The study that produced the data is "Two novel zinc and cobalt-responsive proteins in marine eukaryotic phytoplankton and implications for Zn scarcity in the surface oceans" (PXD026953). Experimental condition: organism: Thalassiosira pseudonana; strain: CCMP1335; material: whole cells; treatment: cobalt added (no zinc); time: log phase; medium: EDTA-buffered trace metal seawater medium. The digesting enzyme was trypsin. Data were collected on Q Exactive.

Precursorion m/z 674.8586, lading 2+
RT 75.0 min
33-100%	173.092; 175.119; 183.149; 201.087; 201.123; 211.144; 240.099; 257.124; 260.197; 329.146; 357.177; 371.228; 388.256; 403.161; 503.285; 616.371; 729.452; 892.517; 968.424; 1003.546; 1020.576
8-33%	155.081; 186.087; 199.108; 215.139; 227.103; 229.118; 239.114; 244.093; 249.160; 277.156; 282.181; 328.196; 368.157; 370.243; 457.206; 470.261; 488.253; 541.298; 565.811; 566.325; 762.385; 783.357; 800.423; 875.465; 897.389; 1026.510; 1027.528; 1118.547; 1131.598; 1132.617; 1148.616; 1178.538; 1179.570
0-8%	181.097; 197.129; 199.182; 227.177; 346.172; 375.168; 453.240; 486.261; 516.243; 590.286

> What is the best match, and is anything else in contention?
AEQQYIIDQLK
Confidence: 99%
Other possibilities: -

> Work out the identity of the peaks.
m/z 260.197: y2 +LK
m/z 388.256: y3 +Q
m/z 503.285: y4 +D
m/z 616.371: y5 +I
m/z 729.452: y6 +I
m/z 892.517: y7 +Y
m/z 1020.576: y8 +Q
m/z 201.087: b2 +AE
m/z 329.146: b3 +Q
m/z 457.206: b4 +Q
m/z 370.243: y3-H2O
m/z 371.228: y3-NH3
m/z 486.261: y4-NH3
m/z 1003.546: y8-NH3
m/z 1131.598: y9-NH3
m/z 565.811: y9-H2O++
m/z 173.092: a2
m/z 199.182: int II-CO
m/z 201.123: int ID-CO
m/z 227.177: int II
m/z 229.118: int ID
m/z 244.093: int DQ
m/z 249.160: int YI-CO
m/z 257.124: int QQ
m/z 277.156: int YI
m/z 357.177: int IDQ
m/z 470.261: int IIDQ